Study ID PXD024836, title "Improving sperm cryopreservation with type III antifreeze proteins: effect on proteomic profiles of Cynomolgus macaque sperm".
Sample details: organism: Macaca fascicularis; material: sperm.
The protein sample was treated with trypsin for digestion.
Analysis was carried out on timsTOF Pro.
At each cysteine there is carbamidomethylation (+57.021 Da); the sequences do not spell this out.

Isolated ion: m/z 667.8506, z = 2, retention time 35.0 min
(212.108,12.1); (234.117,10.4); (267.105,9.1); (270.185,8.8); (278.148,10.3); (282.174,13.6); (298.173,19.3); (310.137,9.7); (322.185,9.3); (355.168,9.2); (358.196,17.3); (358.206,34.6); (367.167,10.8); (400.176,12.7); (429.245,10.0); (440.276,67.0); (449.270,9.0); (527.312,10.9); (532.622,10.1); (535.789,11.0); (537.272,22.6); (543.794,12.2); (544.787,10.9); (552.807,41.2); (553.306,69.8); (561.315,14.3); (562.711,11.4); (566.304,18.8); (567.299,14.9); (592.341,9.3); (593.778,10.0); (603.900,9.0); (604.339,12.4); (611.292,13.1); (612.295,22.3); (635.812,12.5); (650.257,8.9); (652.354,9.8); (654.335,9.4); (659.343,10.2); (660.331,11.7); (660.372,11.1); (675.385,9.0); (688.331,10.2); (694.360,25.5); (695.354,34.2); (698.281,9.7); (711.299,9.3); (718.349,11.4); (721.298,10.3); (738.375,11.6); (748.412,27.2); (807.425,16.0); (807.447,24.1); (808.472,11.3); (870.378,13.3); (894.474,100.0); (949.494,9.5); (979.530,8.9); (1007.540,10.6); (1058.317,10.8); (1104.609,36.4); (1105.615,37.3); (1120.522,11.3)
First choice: ETPLSIQAHPNK
Estimated confidence: near certain
PTMs: none; Molecular formula: C58H95N17O19; Mass error: -9.3 ppm; Cleavages seen: 6 of 11; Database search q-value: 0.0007; Observed mass: 1333.687 Da
Annotated peaks:
298.173	internal PLS
310.137	b3-18
358.206	y3
552.807	y10^2
566.304	y5
659.343	precursor-17^2
694.360	y6
807.447	y7
894.474	y8
1104.609	y10
1105.615	y10+i